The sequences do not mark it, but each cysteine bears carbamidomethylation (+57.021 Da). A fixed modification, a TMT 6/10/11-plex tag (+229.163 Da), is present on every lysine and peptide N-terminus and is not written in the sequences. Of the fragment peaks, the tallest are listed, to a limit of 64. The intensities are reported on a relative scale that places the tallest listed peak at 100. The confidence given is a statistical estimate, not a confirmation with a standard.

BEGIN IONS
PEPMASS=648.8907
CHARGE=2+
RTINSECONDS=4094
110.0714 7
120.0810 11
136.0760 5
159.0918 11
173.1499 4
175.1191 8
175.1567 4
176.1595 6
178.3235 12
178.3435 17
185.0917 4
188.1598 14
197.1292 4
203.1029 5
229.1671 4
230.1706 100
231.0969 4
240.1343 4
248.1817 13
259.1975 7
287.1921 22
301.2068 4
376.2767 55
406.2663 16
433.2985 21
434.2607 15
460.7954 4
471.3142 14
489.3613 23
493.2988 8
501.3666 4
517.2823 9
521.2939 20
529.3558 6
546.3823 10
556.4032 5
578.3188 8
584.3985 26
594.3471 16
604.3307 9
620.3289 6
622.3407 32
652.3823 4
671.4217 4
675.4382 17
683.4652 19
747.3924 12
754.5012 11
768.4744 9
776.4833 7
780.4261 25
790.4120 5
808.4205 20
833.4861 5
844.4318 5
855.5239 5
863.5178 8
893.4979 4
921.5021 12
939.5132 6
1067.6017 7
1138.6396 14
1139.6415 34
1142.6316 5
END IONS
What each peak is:
120.08 Imm-F
159.09 Imm-W
230.17 whole tag
259.20 a1
287.19 b1
376.28 y1
406.27 a2
434.26 b2
489.36 y2
493.30 a3
521.29 b3
594.35 a4
604.33 b4-H2O
622.34 b4
675.44 y3
776.48 y4
780.43 a5
790.41 b5-H2O
808.42 b5
863.52 y5
921.50 b6
Likeliest peptide: GFSTWLK, 99%
Monoisotopic mass: 1295.7644 Da
Error: +1.9 ppm
Share of listed intensity explained: 54%
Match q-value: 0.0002
Precursor neutral mass: 1295.767 Da
Order taken from the database: none
Further peaks fit a co-eluting peptide: ALGIVATTGVGTEIGK (3+), giving y2 433.30, b3 471.31, y3 546.38, b4 584.40, b5 683.47, b6 754.50

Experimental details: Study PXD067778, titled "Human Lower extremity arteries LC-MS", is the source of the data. The sample was prepared from Homo sapiens. Lower extremity artery tissue from amputations; proteins digested and TMT6-labelled, pooled, analysed by LC-MS/MS on a TripleTOF 5600 with a 95 min gradient, two repeat injections. Sample details: material: lower extremity artery. The proteins underwent trypsin digestion. Spectra from TripleTOF 5600, fragmentation method HCD.